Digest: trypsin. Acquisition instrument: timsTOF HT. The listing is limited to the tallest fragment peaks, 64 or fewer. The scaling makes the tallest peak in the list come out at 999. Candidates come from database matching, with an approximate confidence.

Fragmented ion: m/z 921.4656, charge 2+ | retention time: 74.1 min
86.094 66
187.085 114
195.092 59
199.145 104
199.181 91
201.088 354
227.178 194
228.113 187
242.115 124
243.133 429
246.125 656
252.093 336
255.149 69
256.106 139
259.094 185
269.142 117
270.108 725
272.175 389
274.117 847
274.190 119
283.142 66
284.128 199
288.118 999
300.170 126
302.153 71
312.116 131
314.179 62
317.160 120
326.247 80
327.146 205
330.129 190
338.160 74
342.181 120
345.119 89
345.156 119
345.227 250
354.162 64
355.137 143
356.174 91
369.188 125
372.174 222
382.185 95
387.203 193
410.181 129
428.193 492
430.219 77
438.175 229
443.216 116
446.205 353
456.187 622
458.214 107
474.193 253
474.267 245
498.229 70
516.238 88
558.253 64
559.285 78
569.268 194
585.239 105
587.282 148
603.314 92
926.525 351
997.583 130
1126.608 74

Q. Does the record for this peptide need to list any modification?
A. None to report.

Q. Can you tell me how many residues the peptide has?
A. The peptide is 16 residues long.

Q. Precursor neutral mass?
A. Computed: 1840.917 Da. Method: (m/z − 1.00728) × 2.

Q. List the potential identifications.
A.
#1 EASWLEEAPLLEEAVR - confident

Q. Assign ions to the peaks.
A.
86.094,immonium L/I
201.088,b_2
270.108,b_3-H2O
274.190,y_2
288.118,b_3
312.116,int(EEA-H2O)
327.146,int(ASW-H2O)
330.129,int(EEA)
345.156,int(ASW)
345.227,y_3
372.174,int(LEE)
387.203,int(SWL)
443.216,int(LEEA)
446.205,a_4
456.187,b_4-H2O
474.193,b_4
474.267,y_4
558.253,int(WLEE)
559.285,a_5
569.268,b_5-H2O
587.282,b_5
603.314,y_5
926.525,y_8
997.583,y_9
1126.608,y_10

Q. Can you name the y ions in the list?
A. y2, y3, y4, y5, y8, y9 and y10.

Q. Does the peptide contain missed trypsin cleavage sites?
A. No.

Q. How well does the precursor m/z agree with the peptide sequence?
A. The calculated m/z is 921.4676, so the error is -2.2 ppm.